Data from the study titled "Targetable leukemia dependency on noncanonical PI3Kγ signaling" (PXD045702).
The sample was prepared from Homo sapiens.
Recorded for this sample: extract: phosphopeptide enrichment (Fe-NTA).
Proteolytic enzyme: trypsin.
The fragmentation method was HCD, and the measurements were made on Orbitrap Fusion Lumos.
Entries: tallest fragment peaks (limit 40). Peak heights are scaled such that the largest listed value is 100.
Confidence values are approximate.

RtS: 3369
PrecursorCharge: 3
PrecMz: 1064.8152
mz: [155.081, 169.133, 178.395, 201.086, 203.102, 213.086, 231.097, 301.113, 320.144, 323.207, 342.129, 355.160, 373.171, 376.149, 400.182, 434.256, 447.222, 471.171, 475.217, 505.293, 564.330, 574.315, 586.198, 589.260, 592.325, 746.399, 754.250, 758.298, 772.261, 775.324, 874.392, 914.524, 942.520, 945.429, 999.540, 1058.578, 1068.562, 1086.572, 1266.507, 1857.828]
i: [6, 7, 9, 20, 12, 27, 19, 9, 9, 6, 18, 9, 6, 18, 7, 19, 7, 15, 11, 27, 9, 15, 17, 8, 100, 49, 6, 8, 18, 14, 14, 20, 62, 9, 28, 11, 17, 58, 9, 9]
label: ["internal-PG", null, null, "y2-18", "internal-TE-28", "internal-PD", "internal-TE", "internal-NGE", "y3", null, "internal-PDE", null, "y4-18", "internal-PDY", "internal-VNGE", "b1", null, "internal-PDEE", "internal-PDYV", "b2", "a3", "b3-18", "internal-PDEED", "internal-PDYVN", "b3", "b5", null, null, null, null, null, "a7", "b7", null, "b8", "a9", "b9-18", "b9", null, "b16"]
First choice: [TMTpro]-EASPGPVGSPDEEDGEPDYVNGEVAATEA
Confidence: strong, 90%
Modifications: a TMTpro tag on the N-terminus
Calculated mass: 3191.4227 Da
Mass error: +0.3 ppm
Matched intensity: 85%
Backbone bonds with an ion: 9 of 28
From protein: Linker for activation of T-cells family member 2 (LAT2, Q9GZY6)
Protein positions: 215-243
Taxon: Homo sapiens
Measured neutral mass: 3191.424 Da